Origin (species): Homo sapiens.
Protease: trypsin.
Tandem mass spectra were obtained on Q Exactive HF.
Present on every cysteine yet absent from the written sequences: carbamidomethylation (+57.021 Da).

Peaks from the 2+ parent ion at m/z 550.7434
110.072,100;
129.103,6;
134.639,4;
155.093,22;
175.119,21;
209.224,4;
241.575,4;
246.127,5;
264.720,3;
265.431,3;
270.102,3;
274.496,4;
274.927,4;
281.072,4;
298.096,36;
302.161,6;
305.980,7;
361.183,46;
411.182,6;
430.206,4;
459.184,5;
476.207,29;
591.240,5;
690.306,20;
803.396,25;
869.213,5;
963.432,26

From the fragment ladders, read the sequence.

Precursor neutral mass is 1099.472 Da (m/z 550.7434, charge state 2+).

The y ions, taken from the C-terminus, build up from water plus a proton (19.018):
y1 175.119: +156.101 = R
y? 361.183: +186.064 = maybe W, or A + D, or E + G; order not shown
y? 476.207: +115.024 = a mass that would fit D
y? 591.240: +115.033 = D
y? 690.306: +99.066 = V
y? 803.396: +113.090 = L/I
y? 963.432: +160.036 = C(+57.02)
Intact peptide (MH+) less the final y ion: 137.05 = H

b ladder, read from the N-terminal end, beginning with a proton (1.007):
b2 298.096: +297.089 = maybe C(+57.02) + H; order not shown
b3 411.182: +113.086 = L/I

Partial sequence: HCLVD{115.024}{186.064}R. L is written for L/I.

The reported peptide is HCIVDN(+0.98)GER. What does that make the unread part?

Gap 115.024 -> N(+0.98) (115.027)
Gap 186.064 -> GE (186.064)
The whole peptide comes to 1099.472 Da, against 1099.472 measured.

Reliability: very high, 98%
Ions assigned: 110.072 Imm-H, 175.119 y1, 270.102 a2, 298.096 b2, 361.183 y3, 411.182 b3, 459.184 y4-NH3, 476.207 y4, 591.240 y5, 690.306 y6, 803.396 y7, 963.432 y8